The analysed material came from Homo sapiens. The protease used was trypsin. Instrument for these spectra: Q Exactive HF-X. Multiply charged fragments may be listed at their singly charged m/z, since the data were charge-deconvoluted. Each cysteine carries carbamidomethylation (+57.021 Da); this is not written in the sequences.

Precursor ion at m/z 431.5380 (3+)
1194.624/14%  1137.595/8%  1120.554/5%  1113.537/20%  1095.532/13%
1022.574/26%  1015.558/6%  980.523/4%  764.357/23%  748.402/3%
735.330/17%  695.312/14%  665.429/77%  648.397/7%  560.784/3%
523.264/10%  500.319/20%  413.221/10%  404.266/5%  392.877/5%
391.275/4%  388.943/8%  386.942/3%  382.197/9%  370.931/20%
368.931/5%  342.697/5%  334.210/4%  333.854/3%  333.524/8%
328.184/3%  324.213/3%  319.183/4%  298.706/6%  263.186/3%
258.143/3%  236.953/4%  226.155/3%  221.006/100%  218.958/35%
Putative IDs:
1. GDGRPET(ph)PKQK - high, 90%
Precursor error: -0.0 ppm
Intensity explained: 17%
Backbone bonds with an ion: 2 of 10
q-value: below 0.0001
Protein match: Nipped-B-like protein (NIPBL, Q6KC79)
Position in protein: 729-739
Organism: Homo sapiens
Precursor neutral mass: 1291.592 Da
Annotation:
1194.624/14%[none]  1137.595/8%[y_10-H3PO4]  1120.554/5%[y_9]  1113.537/20%[none]  1095.532/13%[none]
1022.574/26%[y_9-H3PO4]  1015.558/6%[none]  980.523/4%[none]  764.357/23%[none]  748.402/3%[none]
735.330/17%[none]  695.312/14%[b_7-H3PO4]  665.429/77%[none]  648.397/7%[none]  560.784/3%[y_9^2]
523.264/10%[y_8-H2O^2]  500.319/20%[y_4]  413.221/10%[none]  404.266/5%[none]  392.877/5%[none]
391.275/4%[none]  388.943/8%[none]  386.942/3%[none]  382.197/9%[none]  370.931/20%[none]
368.931/5%[none]  342.697/5%[none]  334.210/4%[none]  333.854/3%[none]  333.524/8%[none]
328.184/3%[none]  324.213/3%[none]  319.183/4%[none]  298.706/6%[none]  263.186/3%[none]
258.143/3%[y_2-NH3]  236.953/4%[none]  226.155/3%[none]  221.006/100%[none]  218.958/35%[none]